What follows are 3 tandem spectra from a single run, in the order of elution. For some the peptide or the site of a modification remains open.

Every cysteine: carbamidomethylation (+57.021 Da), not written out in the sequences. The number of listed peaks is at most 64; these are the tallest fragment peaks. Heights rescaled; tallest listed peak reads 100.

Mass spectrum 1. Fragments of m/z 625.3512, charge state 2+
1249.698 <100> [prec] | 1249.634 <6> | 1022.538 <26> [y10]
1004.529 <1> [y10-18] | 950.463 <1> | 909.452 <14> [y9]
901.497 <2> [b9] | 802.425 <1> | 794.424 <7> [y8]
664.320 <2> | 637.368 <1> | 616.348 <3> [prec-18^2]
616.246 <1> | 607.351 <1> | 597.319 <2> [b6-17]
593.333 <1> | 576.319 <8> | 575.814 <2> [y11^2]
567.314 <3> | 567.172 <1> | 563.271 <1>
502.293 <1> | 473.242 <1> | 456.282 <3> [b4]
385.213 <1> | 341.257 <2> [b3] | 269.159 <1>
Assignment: VKLDGTSSLTTK [strong, 90%]
Precursor error: -3.7 ppm; Stretches of unproven order: G5-L9, T10-K12

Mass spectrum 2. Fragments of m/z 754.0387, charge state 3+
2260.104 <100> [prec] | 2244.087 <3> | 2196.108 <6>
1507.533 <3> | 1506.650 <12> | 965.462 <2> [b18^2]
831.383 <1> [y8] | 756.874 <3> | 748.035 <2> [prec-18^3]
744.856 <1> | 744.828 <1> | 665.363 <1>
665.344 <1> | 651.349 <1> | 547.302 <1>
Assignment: RPSAYM[Oxidation]VVLGTHTEGANEPSK [weak, 60%]

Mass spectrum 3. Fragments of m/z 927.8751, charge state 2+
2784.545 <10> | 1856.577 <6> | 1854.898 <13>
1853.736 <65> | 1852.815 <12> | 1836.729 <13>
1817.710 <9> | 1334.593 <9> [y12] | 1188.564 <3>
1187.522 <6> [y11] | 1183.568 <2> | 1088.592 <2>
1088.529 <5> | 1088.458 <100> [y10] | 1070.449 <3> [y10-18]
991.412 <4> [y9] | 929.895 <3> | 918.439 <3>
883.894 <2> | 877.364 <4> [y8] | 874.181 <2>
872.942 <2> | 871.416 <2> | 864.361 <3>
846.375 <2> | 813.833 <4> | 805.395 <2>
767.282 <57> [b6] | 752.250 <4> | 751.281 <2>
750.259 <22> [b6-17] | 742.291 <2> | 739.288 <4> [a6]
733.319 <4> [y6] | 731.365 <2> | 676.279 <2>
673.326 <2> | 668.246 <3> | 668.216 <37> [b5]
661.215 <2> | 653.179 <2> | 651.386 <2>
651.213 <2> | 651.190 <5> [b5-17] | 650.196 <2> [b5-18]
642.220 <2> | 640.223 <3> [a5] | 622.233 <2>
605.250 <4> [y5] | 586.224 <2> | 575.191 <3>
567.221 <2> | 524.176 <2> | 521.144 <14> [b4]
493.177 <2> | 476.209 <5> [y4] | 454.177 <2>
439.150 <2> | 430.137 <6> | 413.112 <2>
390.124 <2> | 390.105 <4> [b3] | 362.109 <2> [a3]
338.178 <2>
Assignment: DNCMFVPNSGQEDADR [very strong, 99%]
Precursor error: +2.6 ppm; Stretches of unproven order: D1-C3, S9-G10, D13-R16

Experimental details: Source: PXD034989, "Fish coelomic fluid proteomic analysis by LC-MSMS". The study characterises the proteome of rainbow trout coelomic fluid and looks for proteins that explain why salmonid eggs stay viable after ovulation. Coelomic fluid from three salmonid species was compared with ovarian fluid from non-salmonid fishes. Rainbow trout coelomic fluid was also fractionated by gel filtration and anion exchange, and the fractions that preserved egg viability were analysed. Sample details: organism: Oncorhynchus mykiss. Proteolytic enzyme: trypsin. The experiment used timsTOF Pro as its mass spectrometer.